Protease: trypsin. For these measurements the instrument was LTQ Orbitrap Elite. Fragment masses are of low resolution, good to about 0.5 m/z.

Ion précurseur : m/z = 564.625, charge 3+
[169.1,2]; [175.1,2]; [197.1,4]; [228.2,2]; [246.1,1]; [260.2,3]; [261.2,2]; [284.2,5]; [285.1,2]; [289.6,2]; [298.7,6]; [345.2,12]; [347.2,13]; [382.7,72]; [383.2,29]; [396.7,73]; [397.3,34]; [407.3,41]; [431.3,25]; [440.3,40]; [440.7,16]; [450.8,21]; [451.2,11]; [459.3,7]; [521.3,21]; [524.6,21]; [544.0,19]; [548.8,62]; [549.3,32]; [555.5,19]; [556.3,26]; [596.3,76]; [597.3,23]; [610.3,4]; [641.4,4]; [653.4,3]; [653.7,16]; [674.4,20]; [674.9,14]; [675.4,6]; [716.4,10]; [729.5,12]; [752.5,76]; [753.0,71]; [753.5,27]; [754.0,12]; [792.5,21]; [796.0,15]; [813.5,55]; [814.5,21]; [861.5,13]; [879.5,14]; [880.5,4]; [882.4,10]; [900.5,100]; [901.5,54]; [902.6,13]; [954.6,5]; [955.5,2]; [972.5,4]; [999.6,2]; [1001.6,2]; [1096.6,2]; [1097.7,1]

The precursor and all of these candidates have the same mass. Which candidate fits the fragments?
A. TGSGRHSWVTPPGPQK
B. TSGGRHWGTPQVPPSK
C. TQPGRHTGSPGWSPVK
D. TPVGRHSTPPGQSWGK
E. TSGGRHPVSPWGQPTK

(E)

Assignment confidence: 0.99
Peaks accounted for: {"900.5": "y8+", "752.5": "y14++", "596.3": "b6+", "396.7": "b8++", "548.8": "y10++", "813.5": "y7+", "901.5": "y8+ iso1", "407.3": "y7++ or b12+++", "440.3": "b9++", "431.3": "b9-H2O++ or a5+", "597.3": "b6+ iso1", "450.8": "y8++", "814.5": "y7+ iso1", "792.5": "b8+", "674.4": "b13++", "796.0": "y15++", "879.5": "b9+", "347.2": "b7++", "861.5": "b9-H2O+", "345.2": "y3+", "716.4": "y6+", "882.4": "y8-H2O+", "459.3": "b5+", "298.7": "b6++", "610.3": "b12++", "880.5": "b9+ iso1", "999.6": "y9+", "1096.6": "y10+", "246.1": "b3+", "1097.7": "y10+ iso1"}